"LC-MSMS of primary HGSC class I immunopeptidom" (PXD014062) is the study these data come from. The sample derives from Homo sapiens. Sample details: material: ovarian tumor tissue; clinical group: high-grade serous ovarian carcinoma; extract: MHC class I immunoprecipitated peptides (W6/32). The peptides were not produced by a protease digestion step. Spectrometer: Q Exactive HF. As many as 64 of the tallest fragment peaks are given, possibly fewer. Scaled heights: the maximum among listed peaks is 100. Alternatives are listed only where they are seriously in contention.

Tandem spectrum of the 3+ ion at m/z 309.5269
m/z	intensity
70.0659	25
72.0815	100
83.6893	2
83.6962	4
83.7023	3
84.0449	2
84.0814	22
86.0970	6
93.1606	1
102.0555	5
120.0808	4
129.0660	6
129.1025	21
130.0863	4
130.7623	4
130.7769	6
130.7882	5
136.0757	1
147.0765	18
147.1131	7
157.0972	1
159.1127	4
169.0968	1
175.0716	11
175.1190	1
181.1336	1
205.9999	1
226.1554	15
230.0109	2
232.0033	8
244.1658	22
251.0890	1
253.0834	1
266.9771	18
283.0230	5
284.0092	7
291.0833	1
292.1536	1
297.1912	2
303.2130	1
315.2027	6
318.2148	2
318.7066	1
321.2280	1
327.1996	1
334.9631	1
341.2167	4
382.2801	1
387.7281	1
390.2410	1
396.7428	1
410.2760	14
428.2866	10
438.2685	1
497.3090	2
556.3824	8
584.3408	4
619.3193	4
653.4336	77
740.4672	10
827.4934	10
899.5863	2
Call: VSSPKLAPK
Match confidence: confident
Modified residues: none; Calculated monoisotopic mass: 925.5597 Da; Explained intensity: 76%; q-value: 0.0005; Precursor neutral mass: 925.559 Da; Residues whose order the peaks leave open: none
Fragment annotation:
- 72.0815: immonium V
- 653.4336: y6
- 70.0659: immonium P
- 244.1658: y2
- 84.0814: immonium K-NH3
- 129.1025: y1-H2O
- 147.0765: internal SS-CO
- 226.1554: y2-H2O
- 410.2760: y4-H2O
- 175.0716: internal SS
- 740.4672: y7
- 428.2866: y4
- 827.4934: y8
- 556.3824: y5
- 147.1131: y1
- 315.2027: y3
- 86.0970: immonium L/I
- 159.1127: a2
- 130.0863: y1-NH3
- 297.1912: y3-H2O
- 169.0968: b2-H2O
- 318.7066: y6-NH3^2+